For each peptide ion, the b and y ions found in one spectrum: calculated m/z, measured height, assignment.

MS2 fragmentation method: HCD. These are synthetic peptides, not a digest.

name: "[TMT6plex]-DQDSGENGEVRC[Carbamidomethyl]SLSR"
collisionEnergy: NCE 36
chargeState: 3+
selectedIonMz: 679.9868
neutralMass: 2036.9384
mz: [175.119, 262.151, 345.197, 439.237, 462.267, 473.256, 532.269, 588.283, 589.291, 622.298, 675.315, 708.831, 725.839, 732.336, 783.352, 832.363, 847.382, 861.379, 888.905, 932.421, 975.422, 1161.486]
intensity: [500, 71, 214, 642, 71, 71, 143, 642, 571, 214, 143, 71, 999, 214, 71, 143, 285, 357, 143, 285, 71, 214]
ion: ["y1", "y2", "b1", "y7^2+", "y4", "b2", "y9^2+", "b3", "y10^2+", "y5", "b4", "b11^2+", "y13^2+", "b5", "y14^2+", "b13^2+", "y15^2+", "b6", "b14^2+", "b15^2+", "b7", "b9"]

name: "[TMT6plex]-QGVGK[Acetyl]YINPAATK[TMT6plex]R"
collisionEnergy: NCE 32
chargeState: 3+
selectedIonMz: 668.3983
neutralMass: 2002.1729
mz: [175.119, 317.216, 352.734, 358.229, 371.226, 415.250, 436.779, 452.758, 493.801, 509.300, 514.319, 532.377, 566.322, 571.340, 631.875, 633.424, 650.367, 704.462, 716.927, 741.446, 745.438, 775.499, 794.972, 823.483, 872.552, 904.509, 915.038, 986.594, 1017.593, 1099.678, 1131.636, 1262.742, 1489.869]
intensity: [390, 70, 70, 609, 609, 210, 859, 190, 440, 60, 370, 30, 50, 160, 240, 80, 50, 150, 110, 999, 589, 100, 140, 679, 699, 699, 300, 360, 200, 120, 320, 90, 40]
ion: ["y1", "y3^2+", "y4^2+", "b1", "b5^2+", "b2", "y6^2+", "b6^2+", "y7^2+", "b7^2+", "b3", "y2", "b8^2+", "b4", "y9^2+", "y3", "b10^2+", "y4", "y10^2+", "b5", "y11^2+", "y5", "y12^2+", "y13^2+", "y6", "b6", "b13^2+", "y7", "b7", "y8", "b8", "y9", "y11"]

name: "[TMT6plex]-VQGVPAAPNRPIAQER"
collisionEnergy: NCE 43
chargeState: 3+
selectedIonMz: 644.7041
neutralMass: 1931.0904
mz: [175.119, 304.162, 329.239, 357.201, 432.220, 435.251, 457.297, 503.257, 514.319, 540.799, 576.318, 610.359, 613.387, 616.341, 660.363, 709.897, 710.440, 713.394, 738.408, 781.477, 802.437, 879.497, 1319.718]
intensity: [679, 70, 390, 30, 60, 20, 350, 140, 999, 70, 30, 40, 879, 60, 160, 10, 40, 579, 70, 200, 70, 30, 40]
ion: ["y1", "y2", "b1", "y6^2+", "y3", "y7^2+", "b2", "y4", "b3", "y9^2+", "y10^2+", "b10^2+", "b4", "y5", "y12^2+", "y13^2+", "b5", "y6", "y14^2+", "b6", "y15^2+", "b15^2+", "y12"]

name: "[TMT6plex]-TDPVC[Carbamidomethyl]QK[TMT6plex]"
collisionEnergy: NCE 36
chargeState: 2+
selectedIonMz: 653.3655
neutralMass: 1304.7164
mz: [331.218, 376.276, 446.245, 488.260, 504.334, 642.366, 664.365, 802.397, 860.486, 930.455, 975.513]
intensity: [120, 130, 999, 70, 70, 70, 170, 30, 999, 40, 90]
ion: ["b1", "y1", "b2", "y6^2+", "y2", "b4", "y3", "b5", "y5", "b6", "y6"]

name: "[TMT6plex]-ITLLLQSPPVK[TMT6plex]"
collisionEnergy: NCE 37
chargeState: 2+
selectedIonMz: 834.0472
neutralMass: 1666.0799
mz: [343.254, 376.276, 444.302, 475.344, 557.386, 572.397, 669.450, 670.470, 756.482, 783.554, 884.540, 911.613, 997.624, 998.645, 1110.708, 1223.792, 1291.819, 1324.840]
intensity: [230, 260, 270, 20, 400, 190, 999, 669, 350, 300, 120, 240, 150, 230, 70, 30, 10, 50]
ion: ["b1", "y1", "b2", "y2", "b3", "y3", "y4", "b4", "y5", "b5", "y6", "b6", "y7", "b7", "y8", "y9", "b10", "y10"]

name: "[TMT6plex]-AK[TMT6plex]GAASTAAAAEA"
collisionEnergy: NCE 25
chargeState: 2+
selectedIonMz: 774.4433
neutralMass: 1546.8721
mz: [219.098, 290.135, 361.172, 432.209, 523.324, 558.843, 594.361, 629.880, 665.398, 729.919, 1045.641, 1116.678, 1187.715, 1258.752, 1329.789]
intensity: [10, 20, 10, 10, 30, 90, 270, 549, 609, 999, 10, 20, 20, 20, 10]
ion: ["y2", "y3", "y4", "y5", "b7^2+", "b8^2+", "b9^2+", "b10^2+", "b11^2+", "b12^2+", "b7", "b8", "b9", "b10", "b11"]

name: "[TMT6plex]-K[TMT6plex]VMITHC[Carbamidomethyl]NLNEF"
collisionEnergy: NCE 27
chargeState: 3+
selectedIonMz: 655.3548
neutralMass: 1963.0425
mz: [166.086, 294.218, 295.129, 343.752, 409.172, 409.272, 465.814, 516.338, 584.867, 664.883, 721.904, 778.446, 835.468, 899.989, 930.621, 1031.669]
intensity: [250, 125, 83, 83, 167, 125, 167, 458, 999, 541, 916, 625, 375, 83, 42, 125]
ion: ["y1", "b1^2+", "y2", "b2^2+", "y3", "b3^2+", "b4^2+", "b5^2+", "b6^2+", "b7^2+", "b8^2+", "b9^2+", "b10^2+", "b11^2+", "b4", "b5"]

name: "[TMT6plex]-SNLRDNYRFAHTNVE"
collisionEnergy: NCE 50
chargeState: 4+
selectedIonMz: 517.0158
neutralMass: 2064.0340
mz: [148.060, 247.129, 317.202, 350.719, 408.232, 416.893, 431.245, 465.254, 465.916, 489.595, 535.281, 544.329, 546.785, 624.836, 733.889]
intensity: [490, 100, 180, 130, 460, 999, 529, 330, 280, 270, 100, 200, 180, 60, 130]
ion: ["y1", "y2", "b1", "b4^2+", "b5^2+", "b8^3+", "b2", "b6^2+", "b9^3+", "b10^3+", "b11^3+", "b3", "b7^2+", "b8^2+", "b10^2+"]

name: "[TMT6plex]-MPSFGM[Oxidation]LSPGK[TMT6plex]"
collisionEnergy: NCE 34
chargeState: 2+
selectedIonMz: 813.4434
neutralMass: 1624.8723
mz: [361.211, 376.276, 433.297, 458.263, 530.350, 545.295, 617.382, 633.342, 692.364, 730.466, 749.385, 877.501, 896.421, 934.523, 1009.505, 1081.591, 1096.537, 1265.676]
intensity: [999, 140, 50, 30, 869, 70, 350, 150, 70, 120, 70, 20, 40, 40, 30, 20, 90, 190]
ion: ["b1", "y1", "y2", "b2", "y3", "b3", "y4", "y10^2+", "b4", "y5", "b5", "y6", "b6", "y7", "b7", "y8", "b8", "y10"]

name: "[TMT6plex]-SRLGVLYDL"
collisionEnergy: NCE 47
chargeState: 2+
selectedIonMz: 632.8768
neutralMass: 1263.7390
mz: [132.102, 247.129, 317.202, 322.208, 371.742, 410.192, 428.284, 473.303, 509.816, 567.329, 586.387, 643.409, 742.477, 855.561]
intensity: [538, 461, 346, 999, 692, 77, 692, 269, 154, 269, 77, 461, 692, 154]
ion: ["y1", "y2", "b1", "b4^2+", "b5^2+", "y3", "b6^2+", "b2", "b7^2+", "b8^2+", "b3", "b4", "b5", "b6"]

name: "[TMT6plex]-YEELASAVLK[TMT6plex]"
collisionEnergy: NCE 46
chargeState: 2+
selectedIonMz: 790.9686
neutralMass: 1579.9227
mz: [376.276, 393.234, 489.360, 522.276, 588.428, 651.319, 659.465, 746.497, 764.403, 817.534, 835.440, 922.472, 930.619, 993.509, 1092.578]
intensity: [500, 440, 330, 699, 110, 999, 70, 80, 480, 50, 380, 300, 10, 100, 30]
ion: ["y1", "b1", "y2", "b2", "y3", "b3", "y4", "y5", "b4", "y6", "b5", "b6", "y7", "b7", "b8"]